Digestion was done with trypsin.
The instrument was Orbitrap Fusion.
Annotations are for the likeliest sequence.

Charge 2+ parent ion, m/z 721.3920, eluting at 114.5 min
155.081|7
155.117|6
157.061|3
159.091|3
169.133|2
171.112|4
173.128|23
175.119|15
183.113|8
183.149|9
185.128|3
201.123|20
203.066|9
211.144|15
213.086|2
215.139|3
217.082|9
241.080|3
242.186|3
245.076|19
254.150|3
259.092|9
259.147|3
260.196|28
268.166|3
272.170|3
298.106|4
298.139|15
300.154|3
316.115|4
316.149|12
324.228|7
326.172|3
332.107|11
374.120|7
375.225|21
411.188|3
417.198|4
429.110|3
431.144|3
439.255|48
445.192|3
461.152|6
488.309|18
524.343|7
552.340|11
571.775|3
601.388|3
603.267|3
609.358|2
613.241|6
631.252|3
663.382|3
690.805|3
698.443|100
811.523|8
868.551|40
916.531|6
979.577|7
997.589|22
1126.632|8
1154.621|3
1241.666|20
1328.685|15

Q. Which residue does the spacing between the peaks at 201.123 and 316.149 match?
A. The gap amounts to 115.026; the matching residue is aspartate (D) at residue mass 115.027.

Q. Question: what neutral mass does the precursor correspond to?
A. 1440.769 Da, which is the difference m/z − 1.00728 multiplied by 2.

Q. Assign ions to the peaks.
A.
* 260.20 = y2 +LK
* 375.23 = y3 +D
* 488.31 = y4 +L
* 601.39 = y5 +L
* 698.44 = y6 +P
* 811.52 = y7 +L
* 868.55 = y8 +G
* 997.59 = y9 +E
* 1126.63 = y10 +E
* 1241.67 = y11 +D
* 1328.69 = y12 +S
* 201.12 = b2 +LS
* 316.15 = b3 +D
* 445.19 = b4 +E
* 631.25 = b6 +EG
* 242.19 = y2-H2O
* 979.58 = y9-H2O
* 183.11 = b2-H2O
* 298.14 = b3-H2O
* 613.24 = b6-H2O
* 173.13 = a2
* 417.20 = a4
* 171.11 = int(GL)
* 183.15 = int(LP-CO)
* 203.07 = int(SD)
* 211.14 = int(LP)
* 217.08 = int(DE-CO)
* 241.08 = int(EE-H2O)
* 245.08 = int(DE)
* 259.09 = int(EE)
* 268.17 = int(GLP)
* 300.15 = int(EGL)
* 316.12 = int(EEG)
* 324.23 = int(LPL)
* 332.11 = int(SDE)
* 374.12 = int(DEE)
* 439.26 = int(PLLD)
* 461.15 = int(SDEE)
* 552.34 = int(PLLDL)

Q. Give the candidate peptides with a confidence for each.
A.
1. LSDEEGLPLLDLK, almost certain, 99%

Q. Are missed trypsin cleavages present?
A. None were missed.

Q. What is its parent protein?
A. AAA+ ATPase domain-containing protein (SPO1934, Q5LS36, Ruegeria pomeroyi), residues 147 to 159.

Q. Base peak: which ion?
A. m/z 698.443 corresponds to y6, i.e. the last 6 residues (PLLDLK), charge 1+.